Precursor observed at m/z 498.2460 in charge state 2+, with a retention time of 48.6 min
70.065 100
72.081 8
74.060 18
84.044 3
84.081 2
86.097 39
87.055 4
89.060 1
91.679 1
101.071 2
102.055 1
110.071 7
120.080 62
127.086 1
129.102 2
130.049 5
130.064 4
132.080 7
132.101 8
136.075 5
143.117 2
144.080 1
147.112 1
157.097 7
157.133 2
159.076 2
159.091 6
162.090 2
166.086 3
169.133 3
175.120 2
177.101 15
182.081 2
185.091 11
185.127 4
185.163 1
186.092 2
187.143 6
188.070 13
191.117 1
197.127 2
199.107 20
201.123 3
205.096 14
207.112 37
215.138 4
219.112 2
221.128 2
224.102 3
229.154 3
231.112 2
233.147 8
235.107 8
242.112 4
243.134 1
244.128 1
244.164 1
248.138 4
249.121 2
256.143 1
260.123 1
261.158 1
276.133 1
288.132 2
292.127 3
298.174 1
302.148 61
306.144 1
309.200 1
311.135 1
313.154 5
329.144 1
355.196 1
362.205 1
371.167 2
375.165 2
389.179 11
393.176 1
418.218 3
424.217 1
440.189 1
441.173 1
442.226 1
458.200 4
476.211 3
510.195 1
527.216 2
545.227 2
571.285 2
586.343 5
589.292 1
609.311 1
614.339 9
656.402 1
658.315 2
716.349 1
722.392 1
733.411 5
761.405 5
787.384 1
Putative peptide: SFGTTISPW (0.99)
PTMs: none
Calculated mass: 994.4760 Da
Bond coverage: 6 of 8
Observed mass: 994.477 Da
Peptide ends: one end was not made by the enzyme
Order not shown by the fragments: S1-F2, T5-I6
Marked peaks: immonium P 70.065, immonium T 74.060, immonium L/I 86.097, immonium F 120.080, int SP-CO 157.097, int GT 159.076, immonium W 159.091, int SP 185.091, int TI-CO 187.143, int TI-H2O 197.127, int IS 201.123, y1 205.096, a2 207.112, int TI 215.138, b2 235.107, int GTT-H2O 242.112, int GTT 260.123, int FGT-H2O 288.132, b3 292.127, int ISP 298.174, y2 302.148, int FGT 306.144, y3-H2O 371.167, b4-H2O 375.165, y3 389.179, b4 393.176, b5-H2O 476.211, b6-H2O 589.292

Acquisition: Conditions of this sample: genotype: wild type; material: liver. Proteolysis: trypsin. Fragmentation mode: HCD.